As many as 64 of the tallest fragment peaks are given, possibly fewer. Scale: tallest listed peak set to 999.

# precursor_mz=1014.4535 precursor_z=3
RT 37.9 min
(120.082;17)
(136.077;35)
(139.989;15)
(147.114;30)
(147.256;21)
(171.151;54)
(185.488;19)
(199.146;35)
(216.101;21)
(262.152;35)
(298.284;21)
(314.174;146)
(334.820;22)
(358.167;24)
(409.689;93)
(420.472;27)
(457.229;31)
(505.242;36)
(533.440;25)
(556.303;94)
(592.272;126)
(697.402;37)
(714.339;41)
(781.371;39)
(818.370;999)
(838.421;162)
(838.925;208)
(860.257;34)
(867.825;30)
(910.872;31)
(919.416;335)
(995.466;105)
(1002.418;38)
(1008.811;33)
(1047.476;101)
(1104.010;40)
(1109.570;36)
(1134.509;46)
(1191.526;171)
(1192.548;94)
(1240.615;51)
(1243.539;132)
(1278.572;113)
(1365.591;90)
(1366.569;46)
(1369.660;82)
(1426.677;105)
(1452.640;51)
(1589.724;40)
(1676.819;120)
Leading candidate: (ac)-GVVQQRRQDMEGYSSSGSQTPESENSR
Reliability: high, 90%
Modified residues: acetylation on the N-terminus
Formula: C120H193N41O50S
Error: -5.1 ppm
Intensity explained: 62%
Backbone bonds with an ion: 15 of 26
Protein's organism: Homo sapiens
Assigned peaks: imm Y at 136.077, int VV-CO at 171.151, int VV at 199.146, int SQ at 216.101, y2 at 262.152, y7++ at 409.689, y4 at 505.242, y5 at 592.272, y7 at 818.370, y8 at 919.416, y9 at 1047.476, b20-NH3++ at 1104.010, b9 at 1109.570, y10 at 1134.509, y11 at 1191.526, b10 at 1240.615, y12 at 1278.572, y13 at 1365.591, b11 at 1369.660, b12 at 1426.677, y14 at 1452.640, b13 at 1589.724

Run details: Sample: Homo sapiens. Tandem mass spectra were obtained by HCD.